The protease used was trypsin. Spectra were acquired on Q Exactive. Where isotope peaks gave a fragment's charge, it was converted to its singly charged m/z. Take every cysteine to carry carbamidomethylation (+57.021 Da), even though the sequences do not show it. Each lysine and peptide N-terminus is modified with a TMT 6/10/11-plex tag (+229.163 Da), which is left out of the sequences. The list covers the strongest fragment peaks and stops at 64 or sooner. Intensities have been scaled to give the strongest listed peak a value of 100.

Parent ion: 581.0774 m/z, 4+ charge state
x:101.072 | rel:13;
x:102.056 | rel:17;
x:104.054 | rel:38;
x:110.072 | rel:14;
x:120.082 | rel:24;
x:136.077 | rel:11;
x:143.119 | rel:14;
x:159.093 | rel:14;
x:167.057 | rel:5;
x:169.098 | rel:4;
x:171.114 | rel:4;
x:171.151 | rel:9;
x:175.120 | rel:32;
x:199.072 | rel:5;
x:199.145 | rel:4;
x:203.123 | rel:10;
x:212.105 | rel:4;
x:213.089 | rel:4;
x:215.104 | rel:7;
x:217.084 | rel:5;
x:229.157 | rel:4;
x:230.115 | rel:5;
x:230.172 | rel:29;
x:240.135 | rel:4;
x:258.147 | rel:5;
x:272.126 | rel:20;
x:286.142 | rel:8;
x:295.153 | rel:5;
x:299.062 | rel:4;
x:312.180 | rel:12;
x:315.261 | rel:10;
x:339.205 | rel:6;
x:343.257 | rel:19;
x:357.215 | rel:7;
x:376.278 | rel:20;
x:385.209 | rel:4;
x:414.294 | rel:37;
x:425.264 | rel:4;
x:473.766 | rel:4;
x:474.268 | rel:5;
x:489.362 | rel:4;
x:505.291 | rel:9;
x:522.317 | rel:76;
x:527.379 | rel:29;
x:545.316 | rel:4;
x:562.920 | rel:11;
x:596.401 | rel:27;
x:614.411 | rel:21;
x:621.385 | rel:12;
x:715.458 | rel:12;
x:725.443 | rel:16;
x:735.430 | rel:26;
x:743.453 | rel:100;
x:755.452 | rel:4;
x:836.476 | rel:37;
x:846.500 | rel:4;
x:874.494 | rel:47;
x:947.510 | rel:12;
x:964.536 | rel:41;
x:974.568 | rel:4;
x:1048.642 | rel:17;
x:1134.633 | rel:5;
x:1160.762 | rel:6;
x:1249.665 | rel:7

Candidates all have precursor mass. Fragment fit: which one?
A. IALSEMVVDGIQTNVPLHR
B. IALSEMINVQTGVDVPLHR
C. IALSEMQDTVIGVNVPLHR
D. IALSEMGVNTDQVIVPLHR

IALSEMVVDGIQTNVPLHR, labeled A.

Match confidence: confident
Matched peaks:
101.072 → imm Q
102.056 → imm E
104.054 → imm M
110.072 → imm H
143.119 → int(GI-CO)
171.114 → int(GI)
171.151 → int(VV-CO)
175.120 → y1
199.072 → int(SE-H2O)
199.145 → int(VV)
212.105 → int(QT-H2O)
215.104 → int(VD)
217.084 → int(SE)
230.115 → int(QT)
230.172 → tag ion
272.126 → int(VDG)
286.142 → int(DGI)
295.153 → y2-NH3
312.180 → y2
315.261 → a1
343.257 → b1
385.209 → int(VDGI)
414.294 → b2
425.264 → y3
473.766 → y8-H2O++
505.291 → y4-NH3
522.317 → y4
527.379 → b3
596.401 → b4-H2O
614.411 → b4
621.385 → y5
715.458 → a5
725.443 → b5-H2O
735.430 → y6
743.453 → b5
836.476 → y7
846.500 → a6
874.494 → b6
947.510 → y8-NH3
964.536 → y8
1134.633 → y10
1249.665 → y11